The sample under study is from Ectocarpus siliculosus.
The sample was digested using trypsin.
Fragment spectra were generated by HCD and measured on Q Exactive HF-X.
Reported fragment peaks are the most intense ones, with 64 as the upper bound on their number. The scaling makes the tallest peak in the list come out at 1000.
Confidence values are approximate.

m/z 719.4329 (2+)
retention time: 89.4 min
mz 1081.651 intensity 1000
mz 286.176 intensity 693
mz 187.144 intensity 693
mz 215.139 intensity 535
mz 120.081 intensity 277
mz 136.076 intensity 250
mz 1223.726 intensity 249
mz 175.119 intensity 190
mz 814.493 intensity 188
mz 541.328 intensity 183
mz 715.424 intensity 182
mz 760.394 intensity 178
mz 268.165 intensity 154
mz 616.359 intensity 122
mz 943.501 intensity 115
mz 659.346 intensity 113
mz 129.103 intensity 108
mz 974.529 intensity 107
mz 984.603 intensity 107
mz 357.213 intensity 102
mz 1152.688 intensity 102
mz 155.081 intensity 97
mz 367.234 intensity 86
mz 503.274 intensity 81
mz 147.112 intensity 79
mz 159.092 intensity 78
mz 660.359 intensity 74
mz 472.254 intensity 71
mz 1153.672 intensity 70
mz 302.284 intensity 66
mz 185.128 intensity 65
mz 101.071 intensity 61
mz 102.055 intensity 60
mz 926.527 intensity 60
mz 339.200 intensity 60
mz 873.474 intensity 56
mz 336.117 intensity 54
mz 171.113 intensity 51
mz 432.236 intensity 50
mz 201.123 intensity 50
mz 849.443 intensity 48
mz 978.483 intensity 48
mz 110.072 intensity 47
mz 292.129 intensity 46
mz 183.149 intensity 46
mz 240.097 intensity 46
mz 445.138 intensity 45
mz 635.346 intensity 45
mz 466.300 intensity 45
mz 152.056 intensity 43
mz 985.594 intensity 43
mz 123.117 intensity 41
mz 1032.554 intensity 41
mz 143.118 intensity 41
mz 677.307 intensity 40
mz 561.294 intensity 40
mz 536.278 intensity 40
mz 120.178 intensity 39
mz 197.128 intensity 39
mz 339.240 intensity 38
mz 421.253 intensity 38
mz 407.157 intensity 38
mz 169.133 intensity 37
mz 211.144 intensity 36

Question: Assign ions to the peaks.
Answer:
mz,ion
175.119,y1+
432.236,y3+
503.274,y4+
616.359,y5+
715.424,y6+
814.493,y7+
984.603,y9+
1081.651,y10+
541.328,y10++
1152.688,y11+
1223.726,y12+
215.139,b2+
286.176,b3+
357.213,b4+
197.128,b2-H2O+
268.165,b3-H2O+
339.200,b4-H2O+
187.144,a2+
143.118,internal-GL-CO
155.081,internal-PG
171.113,internal-GL
185.128,internal-IA
367.234,internal-PGLV
466.300,internal-PGLVV
159.092,Imm-W

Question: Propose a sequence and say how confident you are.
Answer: TIAAPGLVVLAAWR (99%)

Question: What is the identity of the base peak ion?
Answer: The peak at m/z 1081.651 is the ion y10+, which here means the last 10 residues (PGLVVLAAWR), charge 1+.

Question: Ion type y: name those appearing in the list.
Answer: y1, y3, y4, y5, y6, y7, y9, y10, y11 and y12.

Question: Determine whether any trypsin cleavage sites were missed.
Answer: There are none.